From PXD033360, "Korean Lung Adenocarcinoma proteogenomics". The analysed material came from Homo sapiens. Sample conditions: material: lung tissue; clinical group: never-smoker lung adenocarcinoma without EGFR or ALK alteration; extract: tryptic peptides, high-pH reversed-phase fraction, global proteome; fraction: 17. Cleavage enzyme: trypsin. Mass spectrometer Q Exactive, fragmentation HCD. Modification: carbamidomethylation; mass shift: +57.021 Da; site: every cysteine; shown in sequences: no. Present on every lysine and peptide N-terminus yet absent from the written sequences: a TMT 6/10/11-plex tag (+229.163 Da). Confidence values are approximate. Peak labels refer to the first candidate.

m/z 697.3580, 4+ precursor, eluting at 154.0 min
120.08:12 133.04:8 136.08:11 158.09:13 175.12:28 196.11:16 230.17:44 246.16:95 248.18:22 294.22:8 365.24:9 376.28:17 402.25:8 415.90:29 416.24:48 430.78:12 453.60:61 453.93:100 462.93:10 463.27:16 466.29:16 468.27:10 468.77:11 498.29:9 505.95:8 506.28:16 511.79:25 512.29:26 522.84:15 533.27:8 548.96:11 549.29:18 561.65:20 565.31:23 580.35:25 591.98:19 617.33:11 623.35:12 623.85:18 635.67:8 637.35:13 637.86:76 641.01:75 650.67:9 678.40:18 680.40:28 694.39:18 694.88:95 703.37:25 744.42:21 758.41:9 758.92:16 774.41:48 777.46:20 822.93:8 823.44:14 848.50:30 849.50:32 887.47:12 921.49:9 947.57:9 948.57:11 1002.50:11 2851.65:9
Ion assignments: immonium F 120.08; immonium C(cam) 133.04; y1-NH3 158.09; y1 175.12; cleaved tag 230.17; y2 246.16; b1(2+) 294.22; b3(2+) 430.78; b4(2+) 466.29; b5(2+) 522.84; y5 533.27; b6(2+) 580.35; b7(2+) 637.86; b8(2+) 694.88; y7 703.37; b9(2+) 744.42; y8 774.41; y9 921.49
ID: KICALDDNVCM(ox)AFAGLTADAR, probability 99%
Modified residues: oxidation on M11
Theoretical neutral mass: 2785.3967 Da
Error: +2.2 ppm
Backbone bonds with an ion: 14 of 20
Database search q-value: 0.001
Source protein: Proteasome subunit alpha type-7 (PSMA7, O14818)
Residues whose order the peaks leave open: I2-C3, C10-A12, G15-L16, T17-D19